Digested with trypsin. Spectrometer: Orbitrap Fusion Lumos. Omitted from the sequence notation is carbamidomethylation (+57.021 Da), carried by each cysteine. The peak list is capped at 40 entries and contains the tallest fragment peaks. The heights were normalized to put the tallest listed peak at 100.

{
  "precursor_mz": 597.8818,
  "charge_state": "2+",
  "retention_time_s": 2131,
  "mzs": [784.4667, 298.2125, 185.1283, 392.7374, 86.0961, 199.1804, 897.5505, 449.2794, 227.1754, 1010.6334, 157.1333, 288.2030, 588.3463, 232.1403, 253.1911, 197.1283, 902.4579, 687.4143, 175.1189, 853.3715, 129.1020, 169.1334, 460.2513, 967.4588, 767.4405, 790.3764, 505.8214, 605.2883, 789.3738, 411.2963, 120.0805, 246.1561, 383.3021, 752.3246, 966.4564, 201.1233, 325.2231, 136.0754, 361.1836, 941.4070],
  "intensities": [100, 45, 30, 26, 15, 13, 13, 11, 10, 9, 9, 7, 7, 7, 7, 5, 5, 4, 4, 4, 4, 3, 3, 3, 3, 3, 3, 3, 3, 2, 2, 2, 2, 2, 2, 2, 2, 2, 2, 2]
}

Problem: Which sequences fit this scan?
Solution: ALLLPVKVEGR, confident

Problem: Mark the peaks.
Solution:
immonium L/I	86.0961
a2	157.1333
PV-CO internal	169.1334
y1	175.1189
b2	185.1283
PV internal	197.1283
y2	232.1403
b3	298.2125
PVK internal	325.2231
y3	361.1836
a4	383.3021
y7++	392.7374
b4	411.2963
y8++	449.2794
y4	460.2513
y9++	505.8214
y5	588.3463
y6	687.4143
y7-NH3	767.4405
y7	784.4667
y8	897.5505
y9	1010.6334
Probable second peptide in the scan: LLLTM(ox)SDDIR, charge 2, m/z 596.82; its peaks: b2 227.1754, y2 288.2030, y5 605.2883, y6 752.3246, y7 853.3715, y8 966.4564